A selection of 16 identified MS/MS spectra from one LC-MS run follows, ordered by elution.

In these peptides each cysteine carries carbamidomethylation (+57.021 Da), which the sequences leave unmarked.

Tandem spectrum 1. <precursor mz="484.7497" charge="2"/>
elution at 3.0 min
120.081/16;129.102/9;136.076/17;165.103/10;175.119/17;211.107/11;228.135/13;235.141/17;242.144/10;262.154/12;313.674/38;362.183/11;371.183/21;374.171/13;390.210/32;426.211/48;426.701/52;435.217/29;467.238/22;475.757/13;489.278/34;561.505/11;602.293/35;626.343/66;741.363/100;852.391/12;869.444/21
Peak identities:
y1: 175.119
y2: 262.154
y3: 390.210
y4: 489.278
y5: 626.343
y5^2: 313.674
y6: 741.363
y6^2: 371.183
y7^2: 435.217
b2: 228.135
y6-18^2: 362.183
y7-17: 852.391
y7-18^2: 426.211
y7-17^2: 426.701
b2-17: 211.107
Assignment: VQDHVQSR
Assignment confidence: very strong

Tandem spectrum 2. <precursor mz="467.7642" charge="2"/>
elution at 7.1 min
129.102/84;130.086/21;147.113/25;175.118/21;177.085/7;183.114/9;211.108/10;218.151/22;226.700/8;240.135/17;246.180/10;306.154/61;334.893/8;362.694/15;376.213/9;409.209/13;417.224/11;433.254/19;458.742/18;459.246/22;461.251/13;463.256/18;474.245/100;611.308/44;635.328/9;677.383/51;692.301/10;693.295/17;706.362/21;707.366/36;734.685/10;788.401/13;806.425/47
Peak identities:
y1: 147.113
y2: 218.151
y4: 376.213
y5: 463.256
y7: 677.383
y8: 806.425
b8: 788.401
y1-18: 129.102
y1-17: 130.086
b2-18: 240.135
parent-17^2: 459.246
Assignment: KETLSSAAK
Assignment confidence: very strong

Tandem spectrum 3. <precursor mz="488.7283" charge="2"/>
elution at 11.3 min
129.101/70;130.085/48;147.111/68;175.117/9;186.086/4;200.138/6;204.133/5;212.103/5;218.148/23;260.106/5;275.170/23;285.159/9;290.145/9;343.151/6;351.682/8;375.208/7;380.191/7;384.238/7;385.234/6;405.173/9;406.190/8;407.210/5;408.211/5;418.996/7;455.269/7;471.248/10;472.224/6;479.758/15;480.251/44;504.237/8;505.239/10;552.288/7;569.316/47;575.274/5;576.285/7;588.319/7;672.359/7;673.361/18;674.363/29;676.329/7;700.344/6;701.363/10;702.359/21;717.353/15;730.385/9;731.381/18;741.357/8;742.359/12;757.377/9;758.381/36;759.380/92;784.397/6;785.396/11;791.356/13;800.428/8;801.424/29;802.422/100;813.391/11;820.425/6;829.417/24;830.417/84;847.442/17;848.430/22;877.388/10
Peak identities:
y1: 147.111
y2: 204.133
y6: 588.319
y7: 717.353
y8: 877.388
b2: 260.106
y1-18: 129.101
y1-17: 130.085
Assignment: VCENAAQGK
Assignment confidence: strong
Likely co-fragmented peptide: RVQANMGAK/2 at m/z 487.76, with y2 218.148, y3 275.170, b3 384.238, b4 455.269, b5 569.316, b7 757.377

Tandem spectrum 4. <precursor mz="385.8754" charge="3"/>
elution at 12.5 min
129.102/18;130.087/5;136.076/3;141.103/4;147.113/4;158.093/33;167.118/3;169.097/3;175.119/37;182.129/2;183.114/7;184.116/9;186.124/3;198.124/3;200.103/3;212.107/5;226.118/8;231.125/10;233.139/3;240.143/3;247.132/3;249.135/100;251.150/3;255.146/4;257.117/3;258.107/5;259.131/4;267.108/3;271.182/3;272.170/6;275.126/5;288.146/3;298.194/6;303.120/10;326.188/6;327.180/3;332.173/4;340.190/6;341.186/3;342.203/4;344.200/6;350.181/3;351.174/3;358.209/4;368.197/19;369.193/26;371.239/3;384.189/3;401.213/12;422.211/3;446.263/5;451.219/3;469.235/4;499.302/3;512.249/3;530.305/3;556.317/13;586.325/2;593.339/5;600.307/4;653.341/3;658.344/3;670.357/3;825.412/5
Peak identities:
y1: 175.119
y3: 401.213
y5: 600.307
y7: 825.412
b5: 556.317
y1-17: 158.093
y3-17: 384.189
y4-17: 512.249
Assignment: TTKPQAQPER
Assignment confidence: strong

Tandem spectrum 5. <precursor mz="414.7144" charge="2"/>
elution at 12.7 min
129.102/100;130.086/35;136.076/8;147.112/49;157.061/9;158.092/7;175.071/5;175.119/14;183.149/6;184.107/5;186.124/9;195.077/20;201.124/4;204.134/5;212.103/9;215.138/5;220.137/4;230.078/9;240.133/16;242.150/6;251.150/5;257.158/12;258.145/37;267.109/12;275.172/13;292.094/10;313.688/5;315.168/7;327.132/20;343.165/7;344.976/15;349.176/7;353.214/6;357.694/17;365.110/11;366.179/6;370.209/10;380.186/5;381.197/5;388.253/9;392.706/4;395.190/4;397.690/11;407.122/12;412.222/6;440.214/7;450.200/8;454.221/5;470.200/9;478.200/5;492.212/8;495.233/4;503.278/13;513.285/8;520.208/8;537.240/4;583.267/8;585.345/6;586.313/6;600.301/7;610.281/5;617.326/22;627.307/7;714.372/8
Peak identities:
y1: 147.112
y2: 275.172
y3: 388.253
y4: 503.278
y5: 617.326
y6: 714.372
y6^2: 357.694
b2: 212.103
y1-18: 129.102
y1-17: 130.086
y2-18: 257.158
y2-17: 258.145
y5-17: 600.301
y6-17^2: 349.176
b2-17: 195.077
b5-17: 537.240
a2: 184.107
int(PND): 327.132
int(PNDL): 440.214
Assignment: NPNDLQK
Assignment confidence: very strong

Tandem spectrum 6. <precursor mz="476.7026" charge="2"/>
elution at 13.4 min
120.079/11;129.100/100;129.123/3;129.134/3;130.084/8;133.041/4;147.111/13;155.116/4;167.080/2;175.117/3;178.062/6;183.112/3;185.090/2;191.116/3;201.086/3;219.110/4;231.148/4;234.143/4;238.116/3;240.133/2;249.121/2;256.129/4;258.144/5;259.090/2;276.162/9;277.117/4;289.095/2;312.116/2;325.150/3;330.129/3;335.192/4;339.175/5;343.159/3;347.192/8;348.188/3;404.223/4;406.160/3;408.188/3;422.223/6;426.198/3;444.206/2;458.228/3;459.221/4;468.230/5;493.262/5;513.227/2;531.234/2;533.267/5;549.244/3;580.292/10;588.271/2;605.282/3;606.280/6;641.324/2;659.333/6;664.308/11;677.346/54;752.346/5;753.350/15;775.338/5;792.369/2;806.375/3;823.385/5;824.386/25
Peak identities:
y1: 175.117
y2: 276.162
y3: 404.223
y4: 533.267
y5: 664.308
y6: 792.369
b2: 289.095
y6-17: 775.338
a1: 133.041
Assignment: CQMEQTR
Assignment confidence: strong

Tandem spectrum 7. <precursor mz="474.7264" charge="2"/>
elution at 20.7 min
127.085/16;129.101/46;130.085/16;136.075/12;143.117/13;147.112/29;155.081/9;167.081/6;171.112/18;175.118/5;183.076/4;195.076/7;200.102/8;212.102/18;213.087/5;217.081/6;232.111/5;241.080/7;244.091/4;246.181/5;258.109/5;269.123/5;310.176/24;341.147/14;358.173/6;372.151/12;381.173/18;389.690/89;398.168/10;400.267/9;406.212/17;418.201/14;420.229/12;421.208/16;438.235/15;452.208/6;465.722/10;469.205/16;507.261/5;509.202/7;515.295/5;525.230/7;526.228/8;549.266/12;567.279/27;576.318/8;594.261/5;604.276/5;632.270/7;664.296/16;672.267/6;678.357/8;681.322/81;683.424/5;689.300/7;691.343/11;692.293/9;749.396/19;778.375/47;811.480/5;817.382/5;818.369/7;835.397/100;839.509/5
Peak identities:
y1: 147.112
y2: 246.181
y3: 406.212
y5: 576.318
y6: 691.343
b2: 258.109
y1-18: 129.101
y1-17: 130.085
b2-17: 241.080
b5-18: 525.230
parent-18^2: 465.722
Assignment: QEDGICVK
Assignment confidence: strong
Likely co-fragmented peptide: LGPNEQYK/2 at m/z 474.74, with b2 171.112, y2 310.176, y3 438.235, y4 567.279, y5 681.322, y6 778.375, y7 835.397

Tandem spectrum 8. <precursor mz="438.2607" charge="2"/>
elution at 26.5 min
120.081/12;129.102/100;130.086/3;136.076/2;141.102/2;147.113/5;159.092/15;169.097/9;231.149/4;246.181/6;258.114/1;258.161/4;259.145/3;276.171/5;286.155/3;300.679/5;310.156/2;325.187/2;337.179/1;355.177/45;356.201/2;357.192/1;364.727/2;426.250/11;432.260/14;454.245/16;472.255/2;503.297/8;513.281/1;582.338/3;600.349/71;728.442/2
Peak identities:
y1: 147.113
y2: 246.181
y3: 432.260
y4: 503.297
y5: 600.349
y5^2: 300.679
y6: 728.442
y6^2: 364.727
b2: 276.171
y1-18: 129.102
y1-17: 130.086
b2-18: 258.161
b2-17: 259.145
b3-17: 356.201
b4-18: 426.250
int(PA-28): 141.102
int(PA): 169.097
int(WV): 286.155
int(PAW): 355.177
int(AWV): 357.192
int(PAWV): 454.245
F immonium: 120.081
W immonium: 159.092
Assignment: FKPAWVK
Assignment confidence: very strong

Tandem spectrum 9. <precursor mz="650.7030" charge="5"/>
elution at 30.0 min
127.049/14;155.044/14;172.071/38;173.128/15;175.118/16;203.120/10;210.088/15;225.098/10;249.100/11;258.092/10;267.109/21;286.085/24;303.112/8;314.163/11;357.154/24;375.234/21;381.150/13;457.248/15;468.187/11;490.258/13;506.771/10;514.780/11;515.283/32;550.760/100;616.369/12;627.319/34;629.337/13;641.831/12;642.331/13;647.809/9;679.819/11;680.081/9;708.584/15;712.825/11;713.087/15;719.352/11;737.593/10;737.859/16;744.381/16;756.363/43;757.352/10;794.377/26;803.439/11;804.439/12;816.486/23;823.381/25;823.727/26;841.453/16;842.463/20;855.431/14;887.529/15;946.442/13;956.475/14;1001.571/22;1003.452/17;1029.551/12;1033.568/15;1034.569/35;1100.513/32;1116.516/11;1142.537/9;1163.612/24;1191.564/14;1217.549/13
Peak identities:
y1: 175.118
y3: 375.234
y4: 490.258
y5: 627.319
y5^2: 314.163
y6: 756.363
y7: 855.431
y8: 956.475
y9: 1116.516
y10: 1217.549
y19^2: 1142.537
y20^3: 794.377
y21^3: 823.381
b2: 172.071
b3: 303.112
b2-17: 155.044
b3-17: 286.085
int(DQH): 381.150
Assignment: GNMVDQHSPEEGTRPHFITCTVEHDSIR
Assignment confidence: very strong

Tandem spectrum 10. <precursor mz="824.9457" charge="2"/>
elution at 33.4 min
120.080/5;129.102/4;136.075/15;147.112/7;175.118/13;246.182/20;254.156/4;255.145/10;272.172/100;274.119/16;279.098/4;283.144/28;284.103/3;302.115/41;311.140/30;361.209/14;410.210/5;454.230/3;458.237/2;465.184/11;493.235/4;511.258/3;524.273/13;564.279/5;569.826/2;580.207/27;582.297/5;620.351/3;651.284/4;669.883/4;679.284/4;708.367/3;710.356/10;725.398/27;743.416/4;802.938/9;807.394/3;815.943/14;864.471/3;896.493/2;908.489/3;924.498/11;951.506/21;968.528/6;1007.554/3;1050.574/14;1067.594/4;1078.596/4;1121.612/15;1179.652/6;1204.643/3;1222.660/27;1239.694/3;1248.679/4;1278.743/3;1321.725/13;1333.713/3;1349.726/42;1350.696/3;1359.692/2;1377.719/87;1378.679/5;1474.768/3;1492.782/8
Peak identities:
y1: 175.118
y2: 272.172
y4: 458.237
y7: 725.398
y9: 968.528
y10: 1067.594
y11^2: 569.826
y12: 1239.694
y12^2: 620.351
y13^2: 669.883
y14^2: 743.416
b2: 311.140
b3: 410.210
b4: 511.258
b5: 582.297
b8: 924.498
b12: 1248.679
b13: 1377.719
b14: 1474.768
y2-17: 255.145
y7-17: 708.367
y8-17: 864.471
y9-17: 951.506
y10-17: 1050.574
y11-17: 1121.612
y12-17: 1222.660
y13-17: 1321.725
b5-18: 564.279
b8-17^2: 454.230
b13-18: 1359.692
a2: 283.144
a13: 1349.726
parent-18^2: 815.943
F immonium: 120.080
Y immonium: 136.075
Assignment: YFVTAVSRPGLGEPR
Assignment confidence: very strong

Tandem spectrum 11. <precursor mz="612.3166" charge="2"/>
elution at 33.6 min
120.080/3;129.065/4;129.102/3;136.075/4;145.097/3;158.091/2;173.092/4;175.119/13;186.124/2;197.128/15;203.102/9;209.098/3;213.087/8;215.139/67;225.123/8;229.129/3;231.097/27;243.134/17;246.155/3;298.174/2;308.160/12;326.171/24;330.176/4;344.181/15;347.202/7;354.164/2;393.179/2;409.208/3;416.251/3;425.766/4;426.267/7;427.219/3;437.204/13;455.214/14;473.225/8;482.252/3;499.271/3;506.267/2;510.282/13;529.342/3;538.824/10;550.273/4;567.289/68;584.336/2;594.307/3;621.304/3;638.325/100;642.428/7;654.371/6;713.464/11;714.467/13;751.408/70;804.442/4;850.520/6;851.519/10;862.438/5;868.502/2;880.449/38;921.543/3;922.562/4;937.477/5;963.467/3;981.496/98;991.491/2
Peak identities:
y1: 175.119
y2: 246.155
y3: 347.202
y5: 567.289
y6: 638.325
y7: 751.408
y8: 880.449
y9: 981.496
b2: 243.134
b3: 344.181
b4: 473.225
y1-17: 158.091
y2-17: 229.129
y3-17: 330.176
y6-17: 621.304
y8-18: 862.438
y9-18^2: 482.252
b2-18: 225.123
b3-18: 326.171
b4-18: 455.214
a2: 215.139
int(AG): 129.065
int(TA-28): 145.097
int(TA): 173.092
int(TE-28): 203.102
int(TE-18): 213.087
int(TE): 231.097
int(AGYT): 393.179
Y immonium: 136.075
Assignment: EITELAGYTAR
Assignment confidence: very strong

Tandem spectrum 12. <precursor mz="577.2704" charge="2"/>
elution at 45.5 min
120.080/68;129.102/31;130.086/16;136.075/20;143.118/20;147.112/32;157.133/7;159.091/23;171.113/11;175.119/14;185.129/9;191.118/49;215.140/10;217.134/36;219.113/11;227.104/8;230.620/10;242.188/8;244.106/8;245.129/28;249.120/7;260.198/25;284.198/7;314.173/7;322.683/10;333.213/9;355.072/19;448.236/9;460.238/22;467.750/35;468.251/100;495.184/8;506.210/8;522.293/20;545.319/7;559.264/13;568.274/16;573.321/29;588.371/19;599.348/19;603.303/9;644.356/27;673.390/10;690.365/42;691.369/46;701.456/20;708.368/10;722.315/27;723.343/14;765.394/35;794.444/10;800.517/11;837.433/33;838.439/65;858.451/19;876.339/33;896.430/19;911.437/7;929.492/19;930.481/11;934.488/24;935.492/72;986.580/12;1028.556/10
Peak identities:
y1: 147.112
y2: 260.198
y4: 522.293
y5: 708.368
y6: 765.394
y7: 896.430
y1-18: 129.102
y1-17: 130.086
y2-18: 242.188
y5-18: 690.365
b7-18: 876.339
parent-18^2: 568.274
F immonium: 120.080
W immonium: 159.091
Assignment: QEMGWFDIK
Assignment confidence: very strong

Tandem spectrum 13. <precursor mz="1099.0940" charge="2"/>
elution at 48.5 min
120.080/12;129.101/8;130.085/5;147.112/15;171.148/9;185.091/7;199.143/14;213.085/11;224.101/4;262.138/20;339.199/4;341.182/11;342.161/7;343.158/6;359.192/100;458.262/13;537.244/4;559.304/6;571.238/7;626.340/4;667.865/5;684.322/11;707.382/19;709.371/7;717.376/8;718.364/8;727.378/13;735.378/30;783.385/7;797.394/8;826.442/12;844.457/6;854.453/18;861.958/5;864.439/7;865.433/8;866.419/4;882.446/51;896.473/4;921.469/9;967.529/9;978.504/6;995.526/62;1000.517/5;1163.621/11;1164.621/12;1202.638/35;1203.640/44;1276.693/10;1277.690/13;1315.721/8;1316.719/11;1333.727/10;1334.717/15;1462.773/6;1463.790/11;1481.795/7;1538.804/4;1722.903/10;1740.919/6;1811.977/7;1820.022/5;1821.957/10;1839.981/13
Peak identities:
y1: 147.112
y2: 262.138
y3: 359.192
y4: 458.262
y5: 559.304
y7: 717.376
y8: 864.439
y9: 921.469
y12: 1202.638
y13: 1315.721
y14: 1462.773
b2: 199.143
b7: 735.378
b8: 882.446
b9: 995.526
b11: 1163.621
b12: 1276.693
b13: 1333.727
y1-18: 129.101
y1-17: 130.085
y3-18: 341.182
y3-17: 342.161
b7-17: 718.364
b8-17: 865.433
b9-17: 978.504
b13-17: 1316.719
b14-17: 1463.790
b17-17: 1722.903
b17-17^2: 861.958
b18-17: 1821.957
a2: 171.148
a7: 707.382
a8: 854.453
a9: 967.529
int(PD-28): 185.091
int(PD): 213.085
int(PALG): 339.199
int(LND): 343.158
F immonium: 120.080
b11 iso1: 1164.621
y12 iso1: 1203.640
b12 iso1: 1277.690
Assignment: VVLNDGHFIPALGFGTTVPDK
Assignment confidence: strong

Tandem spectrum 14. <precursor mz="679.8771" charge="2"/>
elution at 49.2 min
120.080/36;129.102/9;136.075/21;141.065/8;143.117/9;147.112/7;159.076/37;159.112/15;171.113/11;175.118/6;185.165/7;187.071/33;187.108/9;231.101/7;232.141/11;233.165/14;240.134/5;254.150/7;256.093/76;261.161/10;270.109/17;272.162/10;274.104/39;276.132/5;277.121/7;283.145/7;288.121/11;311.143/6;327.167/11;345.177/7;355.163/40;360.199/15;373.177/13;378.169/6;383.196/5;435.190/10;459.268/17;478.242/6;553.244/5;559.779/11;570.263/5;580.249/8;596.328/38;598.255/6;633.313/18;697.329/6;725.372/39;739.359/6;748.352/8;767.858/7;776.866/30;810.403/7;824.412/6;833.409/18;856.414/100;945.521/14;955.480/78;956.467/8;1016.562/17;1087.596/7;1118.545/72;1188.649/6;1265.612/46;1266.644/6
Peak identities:
y1: 147.112
y8: 945.521
y9: 1016.562
y10: 1087.596
y11: 1188.649
b2: 171.113
b3: 272.162
y1-18: 129.102
b3-18: 254.150
a2: 143.117
Assignment: GLTAASLQELLDK
Assignment confidence: strong
Likely co-fragmented peptide: DASVIGTEFYVMEHVQGR/3 at m/z 679.99, with y1 175.118, b2 187.071, y2 232.141, b3 274.104, y3 360.199, y4 459.268, y5 596.328, y6 725.372, y7 856.414, y8 955.480, y9 1118.545, y10 1265.612

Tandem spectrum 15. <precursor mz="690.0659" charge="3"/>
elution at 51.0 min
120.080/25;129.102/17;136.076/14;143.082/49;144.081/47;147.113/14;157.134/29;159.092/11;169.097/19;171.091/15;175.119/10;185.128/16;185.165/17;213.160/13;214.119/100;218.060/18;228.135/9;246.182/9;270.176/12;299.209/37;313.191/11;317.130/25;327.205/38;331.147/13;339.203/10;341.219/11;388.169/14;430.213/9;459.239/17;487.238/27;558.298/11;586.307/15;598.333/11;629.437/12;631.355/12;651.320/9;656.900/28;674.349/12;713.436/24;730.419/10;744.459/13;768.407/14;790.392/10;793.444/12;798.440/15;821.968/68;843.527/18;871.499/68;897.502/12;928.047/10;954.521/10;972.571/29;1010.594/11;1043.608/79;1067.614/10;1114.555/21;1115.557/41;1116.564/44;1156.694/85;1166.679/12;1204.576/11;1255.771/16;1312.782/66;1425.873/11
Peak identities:
y1: 147.113
y2: 246.182
y6: 629.437
y7: 744.459
y8: 843.527
y9: 972.571
y10: 1043.608
y11: 1156.694
y12: 1255.771
y13: 1312.782
y13^2: 656.900
y14: 1425.873
y14^2: 713.436
y15^2: 793.444
y16^2: 821.968
y17^2: 871.499
y18^2: 928.047
b2: 143.082
b3: 214.119
b4: 327.205
y1-18: 129.102
a4: 299.209
int(AI-28): 157.134
int(AI): 185.128
int(IV-28): 185.165
int(IV): 213.160
int(GC): 218.060
int(VGC): 317.130
int(AIVG): 341.219
int(IVGC): 430.213
Assignment: AAAIVGCIGVIAEVDKAALVK
Assignment confidence: very strong

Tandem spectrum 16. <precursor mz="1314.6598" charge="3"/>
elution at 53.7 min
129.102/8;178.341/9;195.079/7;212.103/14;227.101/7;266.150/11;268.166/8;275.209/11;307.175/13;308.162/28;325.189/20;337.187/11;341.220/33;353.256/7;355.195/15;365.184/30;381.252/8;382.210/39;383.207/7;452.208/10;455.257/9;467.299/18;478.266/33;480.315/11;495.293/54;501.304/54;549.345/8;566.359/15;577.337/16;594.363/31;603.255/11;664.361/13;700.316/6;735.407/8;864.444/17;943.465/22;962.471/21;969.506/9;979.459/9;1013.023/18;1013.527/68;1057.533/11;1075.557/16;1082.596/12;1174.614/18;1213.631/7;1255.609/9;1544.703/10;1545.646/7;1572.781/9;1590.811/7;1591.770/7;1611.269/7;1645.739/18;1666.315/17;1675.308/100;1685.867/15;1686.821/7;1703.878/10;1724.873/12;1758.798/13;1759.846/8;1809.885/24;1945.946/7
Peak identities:
y2: 275.209
y4: 501.304
y5: 664.361
y6: 735.407
y7: 864.444
y8: 979.459
y10: 1255.609
y12: 1544.703
y13: 1645.739
y14: 1758.798
b2: 212.103
b3: 325.189
b4: 382.210
b5: 495.293
b6: 594.363
y1-18: 129.102
y29-17^2: 1666.315
b2-17: 195.079
b3-18: 307.175
b3-17: 308.162
b4-17: 365.184
b5-17: 478.266
b6-17: 577.337
a5: 467.299
int(PE): 227.101
int(PLG): 268.166
int(PEK-18): 337.187
int(PEK): 355.195
int(PLGL): 381.252
int(PLGLV): 480.315
Assignment: NPLGLVPVLENSQGHLVTESVITCEYLDEAYPEKK
Assignment confidence: strong

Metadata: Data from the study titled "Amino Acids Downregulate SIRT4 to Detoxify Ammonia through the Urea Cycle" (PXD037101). Organism of origin: Mus musculus. FASP digestion with trypsin, immunoaffinity enrichment of carbamyl-lysine peptides with a pan-anti-carbamyl lysine antibody, desalting; nanoLC C18 reversed-phase on an Orbitrap Fusion Lumos, data-dependent acquisition with HCD fragmentation. Recorded for this sample: material: liver; extract: carbamyl-lysine peptide immunoenrichment. Protease used: trypsin. MS instrument: Orbitrap Fusion Lumos | fragmentation: HCD.